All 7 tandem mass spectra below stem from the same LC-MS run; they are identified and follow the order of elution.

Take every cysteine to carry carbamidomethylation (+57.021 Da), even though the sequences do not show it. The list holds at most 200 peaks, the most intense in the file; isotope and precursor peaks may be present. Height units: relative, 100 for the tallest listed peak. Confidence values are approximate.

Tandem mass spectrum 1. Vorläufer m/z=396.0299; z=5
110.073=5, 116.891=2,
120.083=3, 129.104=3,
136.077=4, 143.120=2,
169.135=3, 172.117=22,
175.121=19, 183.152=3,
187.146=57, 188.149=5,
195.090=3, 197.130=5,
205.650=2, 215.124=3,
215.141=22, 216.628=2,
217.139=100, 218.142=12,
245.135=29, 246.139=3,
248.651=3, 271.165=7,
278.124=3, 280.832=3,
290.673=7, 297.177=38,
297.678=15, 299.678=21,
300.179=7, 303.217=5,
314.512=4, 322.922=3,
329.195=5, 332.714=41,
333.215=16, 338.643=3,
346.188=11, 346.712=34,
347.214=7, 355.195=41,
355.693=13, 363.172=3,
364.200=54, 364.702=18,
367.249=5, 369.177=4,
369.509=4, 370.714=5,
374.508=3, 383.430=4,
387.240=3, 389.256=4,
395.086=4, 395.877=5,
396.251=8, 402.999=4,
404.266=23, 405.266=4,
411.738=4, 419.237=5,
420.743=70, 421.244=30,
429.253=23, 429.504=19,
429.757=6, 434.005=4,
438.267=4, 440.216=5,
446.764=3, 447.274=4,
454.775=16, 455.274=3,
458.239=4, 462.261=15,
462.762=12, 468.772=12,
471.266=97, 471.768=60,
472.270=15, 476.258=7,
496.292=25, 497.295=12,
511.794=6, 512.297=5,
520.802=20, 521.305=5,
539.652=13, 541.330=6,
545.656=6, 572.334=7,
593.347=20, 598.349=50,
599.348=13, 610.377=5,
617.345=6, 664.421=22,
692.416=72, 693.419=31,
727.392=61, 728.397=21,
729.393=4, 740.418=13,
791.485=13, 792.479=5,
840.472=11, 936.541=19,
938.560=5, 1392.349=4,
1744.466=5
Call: MLPLREPVVTLEGHTKR (prob. 99%)
Protein: Coronin-1A (CORO1A, P31146)
Annotated peaks: y1 at 175.121, y2 at 303.217, y3 at 404.266, y4 at 541.330, y4++ at 271.165, y5 at 598.349, y5++ at 299.678, y6 at 727.392, y6++ at 364.200, y7 at 840.472, y7++ at 420.743, y7+++ at 280.832, y8++ at 471.266, y8+++ at 314.512, y9++ at 520.802, y14+++ at 545.656, b2 at 245.135, b6 at 740.418, b6++ at 370.714, b7++ at 419.237, b8 at 936.541, b8++ at 468.772, y3-NH3 at 387.240, y5-H2O++ at 290.673, y6-H2O++ at 355.195, y7-H2O++ at 411.738, y8-H2O++ at 462.261, y9-H2O++ at 511.794, a2 at 217.139, internal PV-CO at 169.135, internal TL-CO at 187.146, internal GH at 195.090, internal PV at 197.130, internal TL at 215.141, internal PLR at 367.249, internal PLRE at 496.292, internal PLREP at 593.347, internal PLREPV at 692.416, immonium H at 110.073, internal TL-CO isotope at 188.149, a2 isotope at 218.142, b2 isotope at 246.139, y5++ isotope at 300.179, y6-H2O++ isotope at 355.693, y6++ isotope at 364.702, y3 isotope at 405.266, y7++ isotope at 421.244, y8-H2O++ isotope at 462.762, y8++ isotope at 471.768, y8++ 2nd isotope at 472.270, internal PLRE isotope at 497.295, y9-H2O++ isotope at 512.297, y9++ isotope at 521.305, y5 isotope at 599.348, internal PLREPV isotope at 693.419, y6 isotope at 728.397

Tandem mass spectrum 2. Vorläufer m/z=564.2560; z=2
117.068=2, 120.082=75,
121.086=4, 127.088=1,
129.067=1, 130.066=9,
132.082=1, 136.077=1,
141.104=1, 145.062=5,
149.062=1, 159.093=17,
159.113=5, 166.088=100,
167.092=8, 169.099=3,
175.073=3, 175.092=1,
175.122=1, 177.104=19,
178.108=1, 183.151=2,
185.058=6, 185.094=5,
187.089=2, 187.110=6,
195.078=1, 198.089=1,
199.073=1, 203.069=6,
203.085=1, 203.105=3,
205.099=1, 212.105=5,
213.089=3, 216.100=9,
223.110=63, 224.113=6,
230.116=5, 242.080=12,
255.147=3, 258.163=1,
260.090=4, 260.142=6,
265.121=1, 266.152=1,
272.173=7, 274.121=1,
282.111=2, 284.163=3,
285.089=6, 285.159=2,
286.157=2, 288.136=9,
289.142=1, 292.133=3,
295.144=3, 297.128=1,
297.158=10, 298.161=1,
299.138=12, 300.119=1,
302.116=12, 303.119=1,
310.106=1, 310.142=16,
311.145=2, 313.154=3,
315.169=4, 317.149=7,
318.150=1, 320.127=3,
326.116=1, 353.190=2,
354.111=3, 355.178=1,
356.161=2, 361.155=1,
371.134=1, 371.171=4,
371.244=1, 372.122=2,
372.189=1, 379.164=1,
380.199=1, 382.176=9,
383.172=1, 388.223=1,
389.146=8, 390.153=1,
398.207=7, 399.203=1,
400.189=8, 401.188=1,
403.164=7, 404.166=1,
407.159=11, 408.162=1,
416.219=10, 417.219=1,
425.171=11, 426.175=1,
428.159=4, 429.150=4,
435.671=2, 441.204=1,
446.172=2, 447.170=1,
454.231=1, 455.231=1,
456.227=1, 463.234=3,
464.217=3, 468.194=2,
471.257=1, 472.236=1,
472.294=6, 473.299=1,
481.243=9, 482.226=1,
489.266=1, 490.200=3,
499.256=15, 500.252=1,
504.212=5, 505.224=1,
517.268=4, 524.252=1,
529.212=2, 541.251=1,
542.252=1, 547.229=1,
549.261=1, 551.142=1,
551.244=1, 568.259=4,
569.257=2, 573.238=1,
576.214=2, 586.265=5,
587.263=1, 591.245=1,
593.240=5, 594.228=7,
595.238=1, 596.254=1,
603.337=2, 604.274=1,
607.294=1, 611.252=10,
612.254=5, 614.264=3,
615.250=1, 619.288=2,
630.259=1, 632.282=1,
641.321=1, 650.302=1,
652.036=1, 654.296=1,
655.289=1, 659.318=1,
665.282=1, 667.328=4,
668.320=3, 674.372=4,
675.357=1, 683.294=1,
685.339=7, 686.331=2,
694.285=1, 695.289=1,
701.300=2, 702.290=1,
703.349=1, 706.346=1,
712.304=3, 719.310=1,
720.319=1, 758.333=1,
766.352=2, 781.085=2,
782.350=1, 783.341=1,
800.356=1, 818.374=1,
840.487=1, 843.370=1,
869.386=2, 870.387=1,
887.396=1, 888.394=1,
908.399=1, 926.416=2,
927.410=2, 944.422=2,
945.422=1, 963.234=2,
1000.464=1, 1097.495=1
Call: VSQTTWDSGF (prob. 99%)
Protein: Coronin-1A (CORO1A, P31146)
Annotated peaks: y1 at 166.088, y2 at 223.110, y3 at 310.142, y4 at 425.171, y5 at 611.252, y6 at 712.304, b2 at 187.110, b3 at 315.169, b4 at 416.219, b5 at 517.268, b6 at 703.349, b7 at 818.374, y2-H2O at 205.099, y3-H2O at 292.133, y4-H2O at 407.159, y5-H2O at 593.240, y6-H2O at 694.285, b2-H2O at 169.099, b3-H2O at 297.158, b4-H2O at 398.207, b5-H2O at 499.256, b6-H2O at 685.339, b8-H2O at 887.396, b9-H2O at 944.422, a2 at 159.113, a4 at 388.223, a6 at 675.357, internal SG-CO at 117.068, internal SG at 145.062, internal DS-CO at 175.073, internal DS-H2O at 185.058, internal TT-H2O at 185.094, internal SQ-H2O at 198.089, internal DS at 203.069, internal TT at 203.105, internal QT-H2O at 212.105, internal SQ at 216.100, internal QT at 230.116, internal DSG-H2O at 242.080, internal DSG at 260.090, internal TW-CO at 260.142, internal WD-CO at 274.121, internal TW at 288.136, internal SQT-H2O at 299.138, internal WD at 302.116, internal SQT at 317.149, internal TWD at 403.164, internal WDSG at 446.172, internal TWDS at 490.200, internal TTWD at 504.212, immonium F at 120.082, immonium W at 159.093, immonium F isotope at 121.086, y1 isotope at 167.092, y2 isotope at 224.113, internal TW isotope at 289.142, b3-H2O isotope at 298.161, internal WD isotope at 303.119, y3 isotope at 311.145, internal SQT isotope at 318.150, internal TWD isotope at 404.166, y4-H2O isotope at 408.162, b4 isotope at 417.219, y4 isotope at 426.175, y5 isotope at 612.254, b8-H2O isotope at 888.394, b9-H2O isotope at 945.422

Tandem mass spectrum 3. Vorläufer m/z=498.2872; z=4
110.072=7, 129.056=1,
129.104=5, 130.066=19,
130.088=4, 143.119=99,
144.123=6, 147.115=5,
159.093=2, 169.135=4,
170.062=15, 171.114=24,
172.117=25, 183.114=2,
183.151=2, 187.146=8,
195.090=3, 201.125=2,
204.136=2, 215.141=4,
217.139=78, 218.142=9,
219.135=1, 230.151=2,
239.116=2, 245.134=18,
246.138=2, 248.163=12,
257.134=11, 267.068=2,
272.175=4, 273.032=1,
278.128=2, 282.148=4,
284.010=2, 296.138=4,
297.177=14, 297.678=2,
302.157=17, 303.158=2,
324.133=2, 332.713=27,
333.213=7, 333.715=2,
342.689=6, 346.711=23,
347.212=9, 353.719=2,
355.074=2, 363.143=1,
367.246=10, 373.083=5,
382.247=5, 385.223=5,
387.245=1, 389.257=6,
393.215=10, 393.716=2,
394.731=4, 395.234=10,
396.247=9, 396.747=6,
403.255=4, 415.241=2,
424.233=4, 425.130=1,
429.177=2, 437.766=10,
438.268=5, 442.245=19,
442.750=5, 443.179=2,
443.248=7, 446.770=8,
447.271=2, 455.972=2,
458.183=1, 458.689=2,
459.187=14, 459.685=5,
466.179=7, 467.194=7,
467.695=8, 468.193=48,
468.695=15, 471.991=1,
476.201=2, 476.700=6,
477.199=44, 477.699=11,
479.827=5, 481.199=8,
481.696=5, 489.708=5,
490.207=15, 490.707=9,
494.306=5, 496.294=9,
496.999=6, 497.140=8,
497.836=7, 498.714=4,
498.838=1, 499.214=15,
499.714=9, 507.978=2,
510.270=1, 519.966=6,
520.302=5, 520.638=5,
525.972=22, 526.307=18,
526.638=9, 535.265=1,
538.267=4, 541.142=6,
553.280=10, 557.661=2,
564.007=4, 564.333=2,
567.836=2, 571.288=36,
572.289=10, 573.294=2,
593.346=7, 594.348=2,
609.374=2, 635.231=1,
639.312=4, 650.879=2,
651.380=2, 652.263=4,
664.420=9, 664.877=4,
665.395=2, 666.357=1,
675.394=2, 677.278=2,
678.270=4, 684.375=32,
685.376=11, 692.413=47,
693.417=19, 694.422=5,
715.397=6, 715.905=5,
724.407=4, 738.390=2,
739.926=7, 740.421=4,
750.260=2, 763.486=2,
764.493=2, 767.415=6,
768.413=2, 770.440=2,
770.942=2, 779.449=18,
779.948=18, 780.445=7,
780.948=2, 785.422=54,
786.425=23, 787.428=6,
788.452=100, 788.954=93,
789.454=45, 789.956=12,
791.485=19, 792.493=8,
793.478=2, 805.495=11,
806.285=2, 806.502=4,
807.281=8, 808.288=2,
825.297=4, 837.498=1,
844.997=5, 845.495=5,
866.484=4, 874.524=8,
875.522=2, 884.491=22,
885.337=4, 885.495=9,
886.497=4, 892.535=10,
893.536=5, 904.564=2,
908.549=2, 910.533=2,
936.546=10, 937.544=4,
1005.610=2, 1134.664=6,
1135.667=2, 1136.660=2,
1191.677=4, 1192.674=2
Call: GLMLPLREPVVTLEGHTK (prob. 99%)
Protein: Coronin-1A (CORO1A, P31146)
Annotated peaks: y1 at 147.115, y2 at 248.163, y3 at 385.223, y4 at 442.245, y5 at 571.288, y6 at 684.375, y6++ at 342.689, y7 at 785.422, y7++ at 393.215, y8 at 884.491, y13++ at 739.926, y14++ at 788.452, y14+++ at 525.972, y15++ at 844.997, b2 at 171.114, b3 at 302.157, b4 at 415.241, b8 at 910.533, y1-H2O at 129.104, y1-NH3 at 130.088, y2-H2O at 230.151, y4-H2O at 424.233, y5-H2O at 553.280, y6-H2O at 666.357, y7-H2O at 767.415, y8-H2O at 866.484, y14-H2O++ at 779.449, a2 at 143.119, a4 at 387.245, internal VT-H2O at 183.114, internal TL-CO at 187.146, internal GH at 195.090, internal VT at 201.125, internal TL at 215.141, internal LM-CO at 217.139, internal HT at 239.116, internal LM at 245.134, internal GHT-H2O at 278.128, internal GHT at 296.138, internal EGH at 324.133, internal PLR at 367.246, internal PLRE at 496.294, internal PLREP at 593.346, internal PLREPV at 692.413, immonium H at 110.072, a2 isotope at 144.123, internal LM-CO isotope at 218.142, internal LM isotope at 246.138, b3 isotope at 303.158, y7++ isotope at 393.716, y4 isotope at 443.248, y14+++ isotope at 526.307, y14+++ 2nd isotope at 526.638, y5 isotope at 572.289, y5 2nd isotope at 573.294, internal PLREP isotope at 594.348, y6 isotope at 685.376, internal PLREPV isotope at 693.417, internal PLREPV 2nd isotope at 694.422, y13++ isotope at 740.421, y7-H2O isotope at 768.413, y14-H2O++ isotope at 779.948, y14-H2O++ 2nd isotope at 780.445, y14-H2O++ 3rd isotope at 780.948, y7 isotope at 786.425, y7 2nd isotope at 787.428, y14++ isotope at 788.954, y14++ 2nd isotope at 789.454, y14++ 3rd isotope at 789.956, y15++ isotope at 845.495, y8 isotope at 885.495, y8 2nd isotope at 886.497

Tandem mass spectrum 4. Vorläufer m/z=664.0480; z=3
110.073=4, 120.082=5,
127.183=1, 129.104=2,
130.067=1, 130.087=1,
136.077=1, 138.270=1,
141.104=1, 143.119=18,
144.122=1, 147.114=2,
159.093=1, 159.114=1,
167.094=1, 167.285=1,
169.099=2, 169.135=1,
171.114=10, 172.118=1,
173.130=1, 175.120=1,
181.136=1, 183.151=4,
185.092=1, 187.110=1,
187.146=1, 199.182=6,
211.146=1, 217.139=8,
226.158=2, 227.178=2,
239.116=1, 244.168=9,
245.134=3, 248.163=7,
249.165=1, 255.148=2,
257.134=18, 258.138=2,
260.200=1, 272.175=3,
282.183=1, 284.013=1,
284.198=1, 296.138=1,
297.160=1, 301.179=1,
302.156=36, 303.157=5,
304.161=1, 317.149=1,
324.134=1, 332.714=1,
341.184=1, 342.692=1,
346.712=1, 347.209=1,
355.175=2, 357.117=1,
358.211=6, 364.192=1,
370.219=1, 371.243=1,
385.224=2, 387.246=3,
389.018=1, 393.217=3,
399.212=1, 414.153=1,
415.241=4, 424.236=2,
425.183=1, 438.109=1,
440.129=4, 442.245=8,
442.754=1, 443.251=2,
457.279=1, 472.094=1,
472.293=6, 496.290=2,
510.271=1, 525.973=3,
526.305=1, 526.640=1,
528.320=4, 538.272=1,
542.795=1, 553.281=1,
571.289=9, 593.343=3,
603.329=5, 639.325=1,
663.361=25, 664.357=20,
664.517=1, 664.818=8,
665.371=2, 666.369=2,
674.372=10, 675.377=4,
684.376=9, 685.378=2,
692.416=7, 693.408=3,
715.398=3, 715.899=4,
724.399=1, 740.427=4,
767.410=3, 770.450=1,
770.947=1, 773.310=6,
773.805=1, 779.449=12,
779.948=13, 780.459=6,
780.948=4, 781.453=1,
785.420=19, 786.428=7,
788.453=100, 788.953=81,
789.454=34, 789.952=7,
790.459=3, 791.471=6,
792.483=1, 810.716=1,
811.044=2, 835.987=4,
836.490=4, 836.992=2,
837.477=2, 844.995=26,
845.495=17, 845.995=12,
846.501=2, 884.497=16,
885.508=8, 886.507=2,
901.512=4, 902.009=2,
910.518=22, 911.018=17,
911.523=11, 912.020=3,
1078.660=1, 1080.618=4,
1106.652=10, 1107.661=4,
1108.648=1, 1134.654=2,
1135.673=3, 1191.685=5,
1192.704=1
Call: GLMLPLREPVVTLEGHTK (prob. 99%)
Protein: Coronin-1A (CORO1A, P31146)
Annotated peaks: y1 at 147.114, y2 at 248.163, y3 at 385.224, y4 at 442.245, y5 at 571.289, y6 at 684.376, y6++ at 342.692, y7 at 785.420, y7++ at 393.217, y8 at 884.497, y8++ at 442.754, y10 at 1080.618, y14++ at 788.453, y15++ at 844.995, b2 at 171.114, b3 at 302.156, b4 at 415.241, b8 at 910.518, b10 at 1106.652, y1-H2O at 129.104, y1-NH3 at 130.087, y4-H2O at 424.236, y5-H2O at 553.281, y7-H2O at 767.410, y12-H2O++ at 674.372, y14-H2O++ at 779.449, y14-NH3++ at 779.948, y15-H2O++ at 835.987, y16-H2O++ at 901.512, a2 at 143.119, a4 at 387.246, a10 at 1078.660, internal LP-CO at 183.151, internal LP at 211.146, internal LM-CO at 217.139, internal HT at 239.116, internal LM at 245.134, internal GHT at 296.138, internal EGH at 324.134, internal EGHT at 425.183, internal VTLE at 443.251, internal PLRE at 496.290, internal PLREP at 593.343, internal PLREPV at 692.416, immonium H at 110.073, a2 isotope at 144.122, b2 isotope at 172.118, y2 isotope at 249.165, b3 isotope at 303.157, b3 2nd isotope at 304.161, y6 isotope at 685.378, y7 isotope at 786.428, y14++ isotope at 788.953, y14++ 2nd isotope at 789.454, y14++ 3rd isotope at 789.952, y15-H2O++ isotope at 836.490, y15-H2O++ 2nd isotope at 836.992, y15++ isotope at 845.495, y15++ 2nd isotope at 845.995, y15++ 3rd isotope at 846.501, y8 isotope at 885.508, y8 2nd isotope at 886.507, y16-H2O++ isotope at 902.009, b8 isotope at 911.523, b10 isotope at 1107.661

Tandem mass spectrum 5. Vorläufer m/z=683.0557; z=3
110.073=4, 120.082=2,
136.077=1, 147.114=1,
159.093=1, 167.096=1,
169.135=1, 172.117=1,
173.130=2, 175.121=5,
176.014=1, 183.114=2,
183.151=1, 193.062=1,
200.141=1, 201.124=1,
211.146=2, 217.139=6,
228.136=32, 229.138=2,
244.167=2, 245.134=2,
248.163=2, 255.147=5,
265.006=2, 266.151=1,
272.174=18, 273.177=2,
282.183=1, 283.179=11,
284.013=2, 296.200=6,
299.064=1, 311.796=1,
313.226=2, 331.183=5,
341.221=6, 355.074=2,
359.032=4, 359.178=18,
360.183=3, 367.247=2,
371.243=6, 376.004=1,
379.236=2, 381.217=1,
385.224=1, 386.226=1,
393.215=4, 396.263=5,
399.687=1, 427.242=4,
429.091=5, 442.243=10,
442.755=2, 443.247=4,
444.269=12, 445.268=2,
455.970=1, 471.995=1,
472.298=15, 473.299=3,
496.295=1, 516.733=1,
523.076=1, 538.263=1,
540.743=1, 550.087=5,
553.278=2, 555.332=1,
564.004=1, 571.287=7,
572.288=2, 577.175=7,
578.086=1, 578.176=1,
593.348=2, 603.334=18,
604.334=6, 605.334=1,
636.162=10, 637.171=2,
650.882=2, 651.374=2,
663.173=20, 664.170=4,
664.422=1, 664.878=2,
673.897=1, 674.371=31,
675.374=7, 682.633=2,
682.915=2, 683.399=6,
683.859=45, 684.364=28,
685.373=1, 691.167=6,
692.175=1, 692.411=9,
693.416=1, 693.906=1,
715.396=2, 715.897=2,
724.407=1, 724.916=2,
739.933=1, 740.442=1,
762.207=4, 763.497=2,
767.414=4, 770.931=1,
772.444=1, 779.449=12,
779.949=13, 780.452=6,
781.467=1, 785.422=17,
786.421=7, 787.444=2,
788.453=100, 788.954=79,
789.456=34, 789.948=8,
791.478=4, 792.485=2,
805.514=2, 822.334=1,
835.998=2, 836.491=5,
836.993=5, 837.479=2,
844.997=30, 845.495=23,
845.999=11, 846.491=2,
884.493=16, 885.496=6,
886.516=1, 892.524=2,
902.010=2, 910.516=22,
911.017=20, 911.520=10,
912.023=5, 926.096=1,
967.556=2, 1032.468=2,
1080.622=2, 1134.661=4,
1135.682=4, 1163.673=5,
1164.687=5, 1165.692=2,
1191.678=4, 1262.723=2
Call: GGLMLPLREPVVTLEGHTK (prob. 99%)
Protein: Coronin-1A (CORO1A, P31146)
Annotated peaks: y1 at 147.114, y2 at 248.163, y3 at 385.224, y4 at 442.243, y5 at 571.287, y7 at 785.422, y7++ at 393.215, y8 at 884.493, y8++ at 442.755, y10 at 1080.622, y13++ at 739.933, y14++ at 788.453, y15++ at 844.997, y16++ at 910.516, b3 at 228.136, b4 at 359.178, b9 at 967.556, b11 at 1163.673, y5-H2O at 553.278, y7-H2O at 767.414, y14-H2O++ at 779.449, y15-H2O++ at 835.998, y15-NH3++ at 836.491, y16-NH3++ at 902.010, a3 at 200.141, a4 at 331.183, a11 at 1135.682, internal VT-CO at 173.130, internal VT-H2O at 183.114, internal LP-CO at 183.151, internal VT at 201.124, internal LP at 211.146, internal LM-CO at 217.139, internal LM at 245.134, internal PVV at 296.200, internal PLR at 367.247, internal PLRE at 496.295, internal PLREP at 593.348, internal PLREPV at 692.411, immonium H at 110.073, b3 isotope at 229.138, b4 isotope at 360.183, y4 isotope at 443.247, y5 isotope at 572.288, internal PLREPV isotope at 693.416, y14-H2O++ isotope at 779.949, y14-H2O++ 2nd isotope at 780.452, y7 isotope at 786.421, y14++ isotope at 788.954, y14++ 2nd isotope at 789.456, y15-NH3++ isotope at 836.993, y15++ isotope at 845.495, y15++ 2nd isotope at 845.999, y8 isotope at 885.496, y16++ isotope at 911.017, y16++ 2nd isotope at 911.520, y16++ 3rd isotope at 912.023, b11 isotope at 1164.687, b11 2nd isotope at 1165.692

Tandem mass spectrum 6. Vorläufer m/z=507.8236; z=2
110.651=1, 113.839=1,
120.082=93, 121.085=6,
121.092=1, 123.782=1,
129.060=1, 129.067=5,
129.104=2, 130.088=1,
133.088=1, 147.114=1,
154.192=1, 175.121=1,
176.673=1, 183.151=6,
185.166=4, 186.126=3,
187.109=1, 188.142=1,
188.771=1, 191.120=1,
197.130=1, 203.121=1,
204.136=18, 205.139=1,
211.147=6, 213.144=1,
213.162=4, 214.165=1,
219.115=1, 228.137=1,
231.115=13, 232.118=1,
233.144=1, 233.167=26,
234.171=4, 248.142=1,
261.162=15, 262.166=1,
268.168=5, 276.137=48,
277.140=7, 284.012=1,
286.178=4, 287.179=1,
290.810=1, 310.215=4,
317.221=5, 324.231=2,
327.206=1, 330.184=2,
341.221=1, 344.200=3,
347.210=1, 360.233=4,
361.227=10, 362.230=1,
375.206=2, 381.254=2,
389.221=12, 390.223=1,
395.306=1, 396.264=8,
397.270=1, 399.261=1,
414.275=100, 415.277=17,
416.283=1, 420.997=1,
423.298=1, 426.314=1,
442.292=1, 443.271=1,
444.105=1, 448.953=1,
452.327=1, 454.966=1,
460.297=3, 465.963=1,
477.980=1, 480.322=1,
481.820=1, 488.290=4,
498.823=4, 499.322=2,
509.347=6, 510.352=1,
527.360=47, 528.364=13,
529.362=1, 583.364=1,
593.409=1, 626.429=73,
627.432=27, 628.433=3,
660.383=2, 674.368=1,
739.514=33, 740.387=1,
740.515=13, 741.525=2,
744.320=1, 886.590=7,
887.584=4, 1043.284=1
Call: GAFLVLPLGK (prob. 99%)
Protein: Coronin-1A (CORO1A, P31146)
Annotated peaks: y1 at 147.114, y2 at 204.136, y3 at 317.221, y4 at 414.275, y5 at 527.360, y6 at 626.429, y7 at 739.514, y8 at 886.590, b2 at 129.067, b3 at 276.137, b4 at 389.221, b5 at 488.290, y1-H2O at 129.104, y1-NH3 at 130.088, y2-H2O at 186.126, y2-NH3 at 187.109, y4-H2O at 396.264, b6-H2O at 583.364, a3 at 248.142, a4 at 361.227, a5 at 460.297, prec-H2O++ at 498.823, internal LP-CO at 183.151, internal LV-CO at 185.166, internal AF-CO at 191.120, internal LP at 211.147, internal LV at 213.162, internal AF at 219.115, internal FL-CO at 233.167, internal FL at 261.162, internal PLG at 268.168, internal VLP at 310.215, internal LPL at 324.231, internal FLV at 360.233, internal LPLG at 381.254, internal LVLP at 423.298, immonium F at 120.082, immonium F isotope at 121.085, y2 isotope at 205.139, internal LV isotope at 214.165, internal FL-CO isotope at 234.171, internal FL isotope at 262.166, b3 isotope at 277.140, a4 isotope at 362.230, b4 isotope at 390.223, y4-H2O isotope at 397.270, y4 isotope at 415.277, y4 2nd isotope at 416.283, prec-H2O++ isotope at 499.322, y5 isotope at 528.364, y6 isotope at 627.432, y6 2nd isotope at 628.433, y7 isotope at 740.515

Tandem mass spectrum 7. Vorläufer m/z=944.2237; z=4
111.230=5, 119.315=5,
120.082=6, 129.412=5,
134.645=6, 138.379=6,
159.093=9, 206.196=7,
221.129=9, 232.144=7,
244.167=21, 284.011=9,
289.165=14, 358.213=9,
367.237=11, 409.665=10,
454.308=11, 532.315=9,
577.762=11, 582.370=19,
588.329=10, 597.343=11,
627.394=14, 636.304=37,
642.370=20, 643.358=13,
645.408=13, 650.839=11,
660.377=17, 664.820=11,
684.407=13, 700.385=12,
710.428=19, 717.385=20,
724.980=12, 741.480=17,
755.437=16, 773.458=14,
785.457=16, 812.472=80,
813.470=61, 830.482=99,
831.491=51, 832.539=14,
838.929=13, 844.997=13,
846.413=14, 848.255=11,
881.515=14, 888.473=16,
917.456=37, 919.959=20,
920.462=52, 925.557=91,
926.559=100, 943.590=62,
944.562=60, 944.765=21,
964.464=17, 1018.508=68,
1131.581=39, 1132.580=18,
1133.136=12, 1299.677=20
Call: M(+15.99)TVPRKSDLFQEDLYPPTAGPDPALTAEEWLGGR (prob. 90%)
Protein: Coronin-1A (CORO1A, P31146)
Annotated peaks: y2 at 232.144, y3 at 289.165, y5 at 588.329, y6 at 717.385, y7 at 846.413, y8 at 917.456, y9 at 1018.508, y10 at 1131.581, y12 at 1299.677, b14++ at 838.929, b15++ at 920.462, immonium F at 120.082, immonium W at 159.093, y10 isotope at 1132.580

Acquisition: The sample was taken from Homo sapiens. Precursors were fragmented using HCD.